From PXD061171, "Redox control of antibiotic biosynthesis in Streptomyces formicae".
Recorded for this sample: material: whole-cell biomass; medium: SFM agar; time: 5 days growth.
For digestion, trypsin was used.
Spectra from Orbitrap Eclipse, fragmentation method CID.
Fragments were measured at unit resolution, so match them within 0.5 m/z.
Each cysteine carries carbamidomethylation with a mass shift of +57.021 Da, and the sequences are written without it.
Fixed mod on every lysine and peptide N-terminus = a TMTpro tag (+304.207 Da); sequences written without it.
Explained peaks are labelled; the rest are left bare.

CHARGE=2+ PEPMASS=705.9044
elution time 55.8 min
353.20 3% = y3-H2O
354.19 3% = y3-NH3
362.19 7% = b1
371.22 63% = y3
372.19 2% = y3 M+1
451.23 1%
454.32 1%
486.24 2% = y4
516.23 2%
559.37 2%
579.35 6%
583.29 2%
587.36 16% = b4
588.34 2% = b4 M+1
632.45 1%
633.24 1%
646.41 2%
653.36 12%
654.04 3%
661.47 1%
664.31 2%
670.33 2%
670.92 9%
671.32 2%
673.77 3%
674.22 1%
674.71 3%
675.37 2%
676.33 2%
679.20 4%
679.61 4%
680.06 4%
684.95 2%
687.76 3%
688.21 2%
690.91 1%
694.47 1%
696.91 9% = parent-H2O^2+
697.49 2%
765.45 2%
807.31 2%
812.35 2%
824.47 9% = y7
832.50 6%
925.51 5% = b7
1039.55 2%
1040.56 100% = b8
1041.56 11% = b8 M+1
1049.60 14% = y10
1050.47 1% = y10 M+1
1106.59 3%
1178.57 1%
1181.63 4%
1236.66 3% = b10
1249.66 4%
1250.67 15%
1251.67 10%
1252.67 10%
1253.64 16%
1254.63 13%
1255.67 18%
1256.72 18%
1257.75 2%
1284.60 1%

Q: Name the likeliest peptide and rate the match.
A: GPGAPQIDPVR
Assignment confidence: 99%

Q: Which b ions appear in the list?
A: b1, b4, b7, b8 and b10.

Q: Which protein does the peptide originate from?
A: Putative secreted protein (KY5_0677, A0A291Q2H6), residues 86 to 96.

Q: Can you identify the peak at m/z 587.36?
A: That peak, m/z 587.36, is b4: the first 4 residues (GPGA), charge 1+.

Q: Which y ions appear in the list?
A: y3, y4, y7 and y10.